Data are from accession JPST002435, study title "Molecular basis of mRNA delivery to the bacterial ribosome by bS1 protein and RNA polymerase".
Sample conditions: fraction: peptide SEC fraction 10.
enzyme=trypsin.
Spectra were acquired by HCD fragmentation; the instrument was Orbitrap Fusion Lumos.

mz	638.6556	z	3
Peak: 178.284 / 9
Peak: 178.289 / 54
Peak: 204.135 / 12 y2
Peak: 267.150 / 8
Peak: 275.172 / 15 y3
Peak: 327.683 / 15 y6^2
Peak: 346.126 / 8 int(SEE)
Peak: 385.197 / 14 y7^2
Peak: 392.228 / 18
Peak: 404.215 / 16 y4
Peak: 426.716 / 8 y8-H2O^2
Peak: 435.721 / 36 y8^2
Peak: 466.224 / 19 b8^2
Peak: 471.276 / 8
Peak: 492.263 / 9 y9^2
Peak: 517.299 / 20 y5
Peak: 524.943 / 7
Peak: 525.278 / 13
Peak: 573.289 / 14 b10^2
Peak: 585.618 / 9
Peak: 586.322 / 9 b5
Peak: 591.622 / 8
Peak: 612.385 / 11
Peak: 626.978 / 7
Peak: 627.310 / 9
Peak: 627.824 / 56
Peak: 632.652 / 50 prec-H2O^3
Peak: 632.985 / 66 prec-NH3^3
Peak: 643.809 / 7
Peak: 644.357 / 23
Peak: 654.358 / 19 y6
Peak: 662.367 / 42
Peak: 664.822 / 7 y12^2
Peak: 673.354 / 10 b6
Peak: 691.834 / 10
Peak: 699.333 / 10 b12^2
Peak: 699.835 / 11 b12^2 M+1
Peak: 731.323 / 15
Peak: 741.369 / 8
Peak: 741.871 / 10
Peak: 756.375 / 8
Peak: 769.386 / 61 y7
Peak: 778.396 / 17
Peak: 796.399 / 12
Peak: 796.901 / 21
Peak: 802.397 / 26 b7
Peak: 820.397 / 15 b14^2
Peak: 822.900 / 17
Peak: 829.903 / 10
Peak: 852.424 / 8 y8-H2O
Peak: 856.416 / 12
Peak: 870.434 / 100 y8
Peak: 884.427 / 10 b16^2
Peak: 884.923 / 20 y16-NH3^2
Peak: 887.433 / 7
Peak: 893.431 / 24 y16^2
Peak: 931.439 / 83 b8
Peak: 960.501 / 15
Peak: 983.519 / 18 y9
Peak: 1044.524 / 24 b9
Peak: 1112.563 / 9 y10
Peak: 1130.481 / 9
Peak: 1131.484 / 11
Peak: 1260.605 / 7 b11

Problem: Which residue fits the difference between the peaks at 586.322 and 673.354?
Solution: The two peaks differ by 87.032; this matches serine (S), residue mass 87.032.

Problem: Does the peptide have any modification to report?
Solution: Yes. On the peptide: deamidation on N11.

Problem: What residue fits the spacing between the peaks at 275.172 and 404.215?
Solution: A difference of 129.043 is observed; it matches glutamate (E), residue mass 129.043.

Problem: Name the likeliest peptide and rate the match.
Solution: KQDLTSEEITN(deam)HIEAGK, probability 0.99